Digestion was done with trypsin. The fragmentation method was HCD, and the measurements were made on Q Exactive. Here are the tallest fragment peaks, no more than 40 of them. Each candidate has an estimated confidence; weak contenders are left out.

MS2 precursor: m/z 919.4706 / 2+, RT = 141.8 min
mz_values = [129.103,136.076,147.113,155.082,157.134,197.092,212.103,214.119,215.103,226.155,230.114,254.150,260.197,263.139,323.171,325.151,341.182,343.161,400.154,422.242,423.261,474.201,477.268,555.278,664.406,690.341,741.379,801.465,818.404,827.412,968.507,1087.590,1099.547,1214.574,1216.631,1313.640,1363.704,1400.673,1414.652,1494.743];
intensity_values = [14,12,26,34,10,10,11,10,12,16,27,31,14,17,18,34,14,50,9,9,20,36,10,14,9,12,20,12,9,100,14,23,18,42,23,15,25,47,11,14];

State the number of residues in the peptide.
18 residues.

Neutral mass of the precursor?
1836.927 Da = 2 × (m/z − 1.00728).

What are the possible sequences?
- ALPGVSVDMNITYTSAAK (very high, 99%)

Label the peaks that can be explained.
y1+ +K = 147.113; y5+ = 477.268; y7+ +TY = 741.379; y9+ +NI = 968.507; y10+ +M = 1099.547; y11+ +D = 1214.574; y12+ +V = 1313.640; y13+ +S = 1400.673; y16++ +PGV = 827.412; y1-H2O+ = 129.103; y16-H2O++ = 818.404; a2+ = 157.134; internal-SAA-H2O = 212.103; internal-SAA = 230.114; internal-PGV = 254.150; internal-PGVS = 341.182; internal-DMNI = 474.201; internal-PGVSVD = 555.278; imm Y = 136.076

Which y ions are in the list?
y1, y5, y7, y9, y10, y11, y12, y13 and y16.

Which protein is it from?
Acyl-coenzyme A thioesterase 13 (A0A8V0XVI6, Gallus gallus), residues 267 to 284.